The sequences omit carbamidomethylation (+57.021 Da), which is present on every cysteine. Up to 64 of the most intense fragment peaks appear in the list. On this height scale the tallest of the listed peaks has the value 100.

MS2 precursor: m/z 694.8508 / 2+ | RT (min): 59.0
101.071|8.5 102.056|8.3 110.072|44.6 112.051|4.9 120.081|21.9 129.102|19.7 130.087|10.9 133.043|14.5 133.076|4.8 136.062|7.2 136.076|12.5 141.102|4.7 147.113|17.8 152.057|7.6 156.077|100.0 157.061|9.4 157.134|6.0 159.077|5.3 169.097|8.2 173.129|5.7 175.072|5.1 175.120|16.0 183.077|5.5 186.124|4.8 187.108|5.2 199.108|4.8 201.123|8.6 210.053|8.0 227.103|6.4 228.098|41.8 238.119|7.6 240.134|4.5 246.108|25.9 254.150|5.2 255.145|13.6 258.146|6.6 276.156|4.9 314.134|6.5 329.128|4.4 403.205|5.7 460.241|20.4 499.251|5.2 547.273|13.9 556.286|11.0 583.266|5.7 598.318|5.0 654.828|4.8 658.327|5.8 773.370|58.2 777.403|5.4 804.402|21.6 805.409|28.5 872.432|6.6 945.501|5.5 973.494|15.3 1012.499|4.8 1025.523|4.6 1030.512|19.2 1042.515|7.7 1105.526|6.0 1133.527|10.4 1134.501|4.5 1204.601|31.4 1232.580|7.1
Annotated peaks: 147.113 (y1), 276.156 (y2), 460.241 (y4), 547.273 (y5), 773.370 (y7), 872.432 (y8), 973.494 (y9), 1030.512 (y10), 175.072 (b2), 246.108 (b3), 129.102 (y1-H2O), 130.087 (y1-NH3), 258.146 (y2-H2O), 1012.499 (y10-H2O), 157.061 (b2-H2O), 228.098 (b3-H2O), 499.251 (b6-H2O), 598.318 (b7-H2O), 314.134 (internal-PES), 102.056 (E immonium)
Top hit: SSALGTVPESPSEK
Est. probability: 0.99
Elemental formula: C58H97N15O24
Monoisotopic mass: 1387.6831 Da
Mass error: +2.8 ppm
Matched intensity: 37%
Cleavages seen: 10 of 13
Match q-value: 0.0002
Source protein: PolyA-specific ribonuclease subunit panl-2 (panl-2, P53015)
Residues: 706-719
Taxon: Caenorhabditis elegans
Order not fixed by the main ion series: P8-E9, P11-S12

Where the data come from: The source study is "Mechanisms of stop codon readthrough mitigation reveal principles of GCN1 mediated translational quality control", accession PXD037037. Species listed for the study: Caenorhabditis elegans and Homo sapiens. Protease for the digest: trypsin. The spectra come from Q Exactive HF, and fragmentation was by HCD.